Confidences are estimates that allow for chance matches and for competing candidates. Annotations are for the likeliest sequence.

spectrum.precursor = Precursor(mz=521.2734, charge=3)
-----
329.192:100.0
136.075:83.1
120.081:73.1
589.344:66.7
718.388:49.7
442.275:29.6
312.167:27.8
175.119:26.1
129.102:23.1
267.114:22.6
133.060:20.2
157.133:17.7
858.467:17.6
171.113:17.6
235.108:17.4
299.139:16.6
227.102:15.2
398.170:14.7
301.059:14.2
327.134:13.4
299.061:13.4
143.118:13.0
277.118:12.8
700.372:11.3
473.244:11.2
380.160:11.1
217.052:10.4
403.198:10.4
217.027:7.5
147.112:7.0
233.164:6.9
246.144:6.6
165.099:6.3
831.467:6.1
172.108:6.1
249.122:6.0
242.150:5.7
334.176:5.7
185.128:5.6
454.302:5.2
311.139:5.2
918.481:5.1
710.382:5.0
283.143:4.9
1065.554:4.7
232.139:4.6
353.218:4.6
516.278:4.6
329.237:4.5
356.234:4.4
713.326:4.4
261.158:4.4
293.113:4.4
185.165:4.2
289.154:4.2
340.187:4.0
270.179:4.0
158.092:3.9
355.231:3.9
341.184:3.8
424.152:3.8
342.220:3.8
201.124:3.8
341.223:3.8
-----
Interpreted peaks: y1 at 175.12, y2 at 232.14, y3 at 329.19, y3^2 at 165.10, y4 at 442.28, y5 at 589.34, y6 at 718.39, y7 at 831.47, y9 at 1065.55, b2 at 171.11, b3 at 334.18, y1-NH3 at 158.09, y3-NH3 at 312.17, y6-H2O at 700.37, b6-H2O at 713.33, a2 at 143.12, SI internal at 201.12, FL-CO internal at 233.16, AY internal at 235.11, EF-CO internal at 249.12, FL internal at 261.16, EF internal at 277.12, YF-CO internal at 283.14, YY-CO internal at 299.14, YF internal at 311.14, YY internal at 327.13, AYY internal at 398.17, immonium F at 120.08, immonium Y at 136.08
Top hit: VAYYFSIEFLPGR (99%)
Modifications: none
Molecular formula: C77H108N16O19
Theoretical neutral mass: 1560.7977 Da
Error: +0.5 ppm
Intensity explained: 68%
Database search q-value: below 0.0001
From protein: Alpha-1,4 glucan phosphorylase (IGS65_001035, A0AAX1K3M9)
Protein positions: 62-74
Protein's organism: Streptococcus mutans
Observed mass: 1560.798 Da

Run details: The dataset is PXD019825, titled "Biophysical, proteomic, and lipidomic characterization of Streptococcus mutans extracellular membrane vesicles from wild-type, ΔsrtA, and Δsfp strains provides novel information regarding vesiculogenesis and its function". Derived from Streptococcus mutans serotype C. Experimental condition: material: cytoplasmic membrane; medium: Terleckyj defined medium; genotype: srtA deletion. For digestion, trypsin was used. The spectra were recorded on Q Exactive HF.